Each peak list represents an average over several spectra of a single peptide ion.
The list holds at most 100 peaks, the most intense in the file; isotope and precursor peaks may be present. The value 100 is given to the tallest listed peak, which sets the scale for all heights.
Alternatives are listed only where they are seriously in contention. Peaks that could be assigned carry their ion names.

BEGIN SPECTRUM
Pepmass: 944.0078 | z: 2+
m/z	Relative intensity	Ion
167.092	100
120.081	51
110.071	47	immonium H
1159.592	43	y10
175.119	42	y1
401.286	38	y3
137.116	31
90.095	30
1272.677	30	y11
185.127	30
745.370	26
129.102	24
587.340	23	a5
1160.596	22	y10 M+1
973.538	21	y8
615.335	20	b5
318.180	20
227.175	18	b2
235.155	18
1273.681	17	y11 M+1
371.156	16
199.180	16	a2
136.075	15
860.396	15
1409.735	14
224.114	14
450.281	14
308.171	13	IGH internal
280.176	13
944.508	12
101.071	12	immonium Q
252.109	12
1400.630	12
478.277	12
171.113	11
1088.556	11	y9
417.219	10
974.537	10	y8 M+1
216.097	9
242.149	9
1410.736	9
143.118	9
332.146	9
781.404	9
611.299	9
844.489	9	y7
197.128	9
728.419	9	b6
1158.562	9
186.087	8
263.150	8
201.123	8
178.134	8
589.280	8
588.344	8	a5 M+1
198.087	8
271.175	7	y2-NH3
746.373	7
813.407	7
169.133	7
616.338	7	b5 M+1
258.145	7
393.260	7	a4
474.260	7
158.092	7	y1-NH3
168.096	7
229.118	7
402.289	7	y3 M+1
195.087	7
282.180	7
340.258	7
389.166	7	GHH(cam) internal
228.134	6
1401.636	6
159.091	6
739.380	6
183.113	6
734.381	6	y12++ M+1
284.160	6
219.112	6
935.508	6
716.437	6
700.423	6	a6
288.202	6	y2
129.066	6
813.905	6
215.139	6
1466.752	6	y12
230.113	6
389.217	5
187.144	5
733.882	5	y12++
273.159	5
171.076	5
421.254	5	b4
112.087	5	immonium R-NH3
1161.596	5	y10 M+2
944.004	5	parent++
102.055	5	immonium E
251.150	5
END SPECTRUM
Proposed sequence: LIGHH(cam)IADEQVTDILR
P(correct): 65%
Lower-ranked matches: LIGH(cam)HIADEQVTDILR (prob. 25%)
Same sequence; the site is what is uncertain.
Protein's organism: Escherichia coli

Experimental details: The biological source of the sample is Escherichia coli. The spectra were recorded with HCD fragmentation.